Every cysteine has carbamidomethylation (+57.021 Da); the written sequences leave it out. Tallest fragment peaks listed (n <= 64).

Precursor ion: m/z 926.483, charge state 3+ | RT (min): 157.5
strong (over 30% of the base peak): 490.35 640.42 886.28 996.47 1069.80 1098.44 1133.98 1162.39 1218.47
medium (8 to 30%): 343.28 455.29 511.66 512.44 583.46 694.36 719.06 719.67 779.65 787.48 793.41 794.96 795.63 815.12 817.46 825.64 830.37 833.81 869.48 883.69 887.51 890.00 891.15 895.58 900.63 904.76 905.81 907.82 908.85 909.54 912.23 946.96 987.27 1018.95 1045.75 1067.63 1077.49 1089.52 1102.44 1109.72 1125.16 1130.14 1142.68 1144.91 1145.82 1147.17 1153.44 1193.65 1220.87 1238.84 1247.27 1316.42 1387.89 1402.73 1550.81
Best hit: (+43.01)-IQGIGAGFVPDILNTEVYDEIFPVK
Posterior probability: 90%
PTMs: carbamylation on the N-terminus; Formula: C129H197N29O39; Monoisotopic mass: 2776.4323 Da; From protein: Cysteine synthase (cysK, P37887); Taxon: Bacillus subtilis; Measured neutral mass: 2776.427 Da; Order not fixed by the main ion series: I1-Q2, G3-I4, P10-E16, V17-I21, P23-V24
Peaks accounted for: 1098.44 = y19(2+) or b11 | 996.47 = y17(2+) | 1069.80 = y18(2+) | 1162.39 = y21(2+) | 1133.98 = y20(2+) | 886.28 = b9 | 1218.47 = b22(2+) or y22(2+) | 490.35 = y4 | 640.42 = b7 | 583.46 = b6 | 455.29 = b4 | 787.48 = b8 | 1144.91 = b21(2+) | 1316.42 = b24(2+) | 946.96 = y16(2+) | 512.44 = b5 | 1109.72 = y9 | 1247.27 = y23(2+) | 869.48 = b9-17 | 343.28 = y3 | 1238.84 = y10 or y23-17(2+) | 1193.65 = b12-18

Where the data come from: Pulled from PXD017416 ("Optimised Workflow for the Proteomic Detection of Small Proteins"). The sample derives from Bacillus subtilis subsp. subtilis str. 168. Cleaved with trypsin. MS2 fragmentation method: CID. Fragment m/z values are accurate only to about 0.5.